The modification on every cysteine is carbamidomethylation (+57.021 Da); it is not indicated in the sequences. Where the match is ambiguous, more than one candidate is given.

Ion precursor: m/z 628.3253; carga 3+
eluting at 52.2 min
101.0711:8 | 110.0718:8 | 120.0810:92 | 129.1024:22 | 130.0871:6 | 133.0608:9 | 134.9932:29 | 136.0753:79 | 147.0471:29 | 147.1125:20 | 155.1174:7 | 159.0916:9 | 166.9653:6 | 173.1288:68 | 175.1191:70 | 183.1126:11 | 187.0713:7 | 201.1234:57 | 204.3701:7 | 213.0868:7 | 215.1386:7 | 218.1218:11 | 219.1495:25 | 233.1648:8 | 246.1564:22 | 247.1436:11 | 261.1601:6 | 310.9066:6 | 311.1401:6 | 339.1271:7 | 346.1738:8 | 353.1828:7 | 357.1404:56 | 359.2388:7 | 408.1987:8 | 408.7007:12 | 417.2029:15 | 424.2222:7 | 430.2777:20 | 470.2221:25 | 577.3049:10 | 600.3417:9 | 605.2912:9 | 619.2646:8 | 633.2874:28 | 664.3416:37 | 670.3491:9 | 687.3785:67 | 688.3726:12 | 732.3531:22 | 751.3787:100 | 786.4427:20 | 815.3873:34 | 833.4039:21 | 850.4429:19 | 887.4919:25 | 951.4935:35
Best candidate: LSPGSDIYVTVSSM(+15.99)ALAR (prob. 0.99)
Theoretical neutral mass: 1881.9506 Da
Matched intensity: 63%
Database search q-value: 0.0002
Source protein: Signal-induced proliferation-associated 1-like protein 1 (Sipa1l1, Q8C0T5)
Position in protein: 1126-1143
Taxon: Mus musculus
Order not shown by the fragments: L1-S2, P3-Y8, S13-M14
Peak assignments:
136.08	Y immonium
173.13	a(2)
175.12	y(1)
183.11	b(2)-18
201.12	b(2)
246.16	y(2)
357.14	internal-PGSD
359.24	y(3)
424.22	b(5)-18
430.28	y(4)
470.22	internal-PGSDI
633.29	internal-PGSDIY
664.34	y(6)
687.38	y(7)-64
751.38	y(7)
786.44	y(8)-64
815.39	b(8)-18
833.40	b(8)
850.44	y(8)
887.49	y(9)-64
951.49	y(9)

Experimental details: Taxon: Mus musculus. The digestion used trypsin. Source instrument: Q Exactive HF.